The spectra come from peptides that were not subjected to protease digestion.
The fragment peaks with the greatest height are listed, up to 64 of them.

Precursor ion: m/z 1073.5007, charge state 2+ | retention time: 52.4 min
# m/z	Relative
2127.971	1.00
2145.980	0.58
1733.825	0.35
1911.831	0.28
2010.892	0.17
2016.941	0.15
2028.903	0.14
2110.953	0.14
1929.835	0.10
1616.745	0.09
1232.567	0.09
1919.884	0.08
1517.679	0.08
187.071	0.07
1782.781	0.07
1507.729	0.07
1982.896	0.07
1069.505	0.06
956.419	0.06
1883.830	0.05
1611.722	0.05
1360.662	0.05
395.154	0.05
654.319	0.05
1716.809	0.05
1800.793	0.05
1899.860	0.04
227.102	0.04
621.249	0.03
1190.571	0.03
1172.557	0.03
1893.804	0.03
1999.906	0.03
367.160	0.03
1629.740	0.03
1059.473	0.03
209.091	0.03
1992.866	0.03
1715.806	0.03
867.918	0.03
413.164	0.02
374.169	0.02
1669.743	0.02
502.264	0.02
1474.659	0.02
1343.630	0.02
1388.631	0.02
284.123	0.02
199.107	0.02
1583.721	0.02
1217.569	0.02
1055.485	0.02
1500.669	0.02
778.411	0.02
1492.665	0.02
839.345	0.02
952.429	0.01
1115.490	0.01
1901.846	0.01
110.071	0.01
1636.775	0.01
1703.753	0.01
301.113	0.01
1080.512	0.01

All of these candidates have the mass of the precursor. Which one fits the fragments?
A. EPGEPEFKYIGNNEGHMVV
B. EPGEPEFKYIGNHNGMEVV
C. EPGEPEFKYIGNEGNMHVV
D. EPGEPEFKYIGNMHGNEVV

EPGEPEFKYIGNMHGNEVV, candidate D. b and y ion matches: 15 for A, 17 for B, 15 for C and 19 for D.

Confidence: secure, 99%
Fragment matches:
Imm-H	110.071
int GE	187.071
a2	199.107
b2-H2O	209.091
b2	227.102
b3	284.123
int GNE	301.113
int PEF	374.169
b4-H2O	395.154
b4	413.164
int PEFK	502.264
b6-H2O	621.249
y6	654.319
int PEFKYI	778.411
y9	956.419
b9-H2O	1059.473
y10	1069.505
b10-H2O	1172.557
b10	1190.571
y11	1232.567
b12-H2O	1343.630
y12	1360.662
b13-H2O	1474.659
b13	1492.665
y13	1507.729
b14-H2O	1611.722
b14	1629.740
y14	1636.775
y15-H2O	1715.806
y15-NH3	1716.809
y15	1733.825
b16-H2O	1782.781
b16	1800.793
a17	1901.846
b17-H2O	1911.831
y17	1919.884
b17	1929.835
y18-NH3	1999.906
b18-H2O	2010.892
y18	2016.941
b18	2028.903
prec	2145.980